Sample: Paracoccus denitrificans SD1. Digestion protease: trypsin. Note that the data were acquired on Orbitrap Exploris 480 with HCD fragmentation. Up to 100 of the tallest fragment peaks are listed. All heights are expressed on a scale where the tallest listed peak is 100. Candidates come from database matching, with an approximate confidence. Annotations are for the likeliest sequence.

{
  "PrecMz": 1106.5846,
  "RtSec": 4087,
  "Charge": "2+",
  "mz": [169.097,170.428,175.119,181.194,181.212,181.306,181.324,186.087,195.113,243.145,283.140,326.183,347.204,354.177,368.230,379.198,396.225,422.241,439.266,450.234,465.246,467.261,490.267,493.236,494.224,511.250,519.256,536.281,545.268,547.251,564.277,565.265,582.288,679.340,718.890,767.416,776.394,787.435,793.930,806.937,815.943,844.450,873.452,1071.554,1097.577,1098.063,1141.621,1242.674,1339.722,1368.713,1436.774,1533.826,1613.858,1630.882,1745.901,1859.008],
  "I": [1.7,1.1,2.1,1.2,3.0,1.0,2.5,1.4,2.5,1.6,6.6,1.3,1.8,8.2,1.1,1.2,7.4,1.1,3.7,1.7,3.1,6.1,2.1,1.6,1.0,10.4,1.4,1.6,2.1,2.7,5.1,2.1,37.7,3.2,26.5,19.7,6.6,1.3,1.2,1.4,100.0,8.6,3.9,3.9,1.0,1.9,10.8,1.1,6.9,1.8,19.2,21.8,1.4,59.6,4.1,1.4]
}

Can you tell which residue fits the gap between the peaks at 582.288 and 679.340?
gap=97.052; residue=proline (P); residue mass=97.053

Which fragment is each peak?
175.119 [y1 +R]; 347.204 [y3 +TA]; 844.450 [y8]; 1141.621 [y11 +PSL]; 1242.674 [y12 +T]; 1339.722 [y13 +P]; 1436.774 [y14 +P]; 718.890 [y14 2+]; 1533.826 [y15 +P]; 767.416 [y15 2+]; 1630.882 [y16 +P]; 815.943 [y16 2+]; 1745.901 [y17 +D]; 169.097 [b2 +AP]; 354.177 [b4 +GQ]; 467.261 [b5 +L]; 582.288 [b6 +D]; 679.340 [b7 +P]; 776.394 [b8 +P]; 873.452 [b9 +P]; 1071.554 [b11 +PT]; 1368.713 [b14 +PSL]; 1613.858 [y16-NH3]; 806.937 [y16-H2O 2+]; 450.234 [b5-NH3]; 564.277 [b6-H2O]; 565.265 [b6-NH3]; 326.183 [a4]; 439.266 [a5]; 1097.577 [precursor-H2O 2+]; 1098.063 [precursor-NH3 2+]; 186.087 [int(GQ)]; 195.113 [int(PP)]; 283.140 [int(PGQ)]; 396.225 [int(PGQL)]; 490.267 [int(PPPPT)]; 511.250 [int(PGQLD)]

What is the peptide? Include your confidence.
1. APGQLDPPPPTPSLPASLETAR (firm, 98%)

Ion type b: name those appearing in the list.
b2, b4, b5, b6, b7, b8, b9, b11 and b14.

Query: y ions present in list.
y1, y3, y8, y11, y12, y13, y14, y15, y16 and y17.